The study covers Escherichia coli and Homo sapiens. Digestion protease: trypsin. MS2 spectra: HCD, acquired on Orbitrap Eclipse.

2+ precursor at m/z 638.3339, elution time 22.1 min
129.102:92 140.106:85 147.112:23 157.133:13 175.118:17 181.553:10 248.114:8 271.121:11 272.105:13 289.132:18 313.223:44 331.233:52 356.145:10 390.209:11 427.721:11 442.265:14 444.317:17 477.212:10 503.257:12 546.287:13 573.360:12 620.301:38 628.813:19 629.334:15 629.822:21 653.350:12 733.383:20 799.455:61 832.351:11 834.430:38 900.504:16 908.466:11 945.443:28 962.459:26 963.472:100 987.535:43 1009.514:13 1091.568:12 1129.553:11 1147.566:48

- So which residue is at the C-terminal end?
  Lysine, i.e. K.

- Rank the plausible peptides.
  * KC(cam)STPEEIK(prop)K (0.90)

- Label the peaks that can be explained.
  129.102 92 y_1-H2O
140.106 85 ?
147.112 23 y_1
157.133 13 ?
175.118 17 ?
181.553 10 ?
248.114 8 ?
271.121 11 b_2-H2O
272.105 13 b_2-NH3
289.132 18 b_2
313.223 44 y_2-H2O
331.233 52 y_2
356.145 10 internal PEE
390.209 11 ?
427.721 11 ?
442.265 14 ?
444.317 17 y_3
477.212 10 b_4
503.257 12 ?
546.287 13 ?
573.360 12 y_4
620.301 38 ?
628.813 19 ?
629.334 15 prec-H2O(2+)
629.822 21 prec-NH3(2+)
653.350 12 internal PEEIK(prop)
733.383 20 ?
799.455 61 y_6
832.351 11 b_7
834.430 38 ?
900.504 16 y_7
908.466 11 ?
945.443 28 ?
962.459 26 ?
963.472 100 ?
987.535 43 y_8
1009.514 13 ?
1091.568 12 ?
1129.553 11 b_9
1147.566 48 y_9

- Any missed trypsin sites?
  The enzyme failed to cut after K1, giving a count of 1.

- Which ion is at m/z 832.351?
  m/z 832.351 is due to b_7, that is, the first 7 residues (KCSTPEE), charge 1+.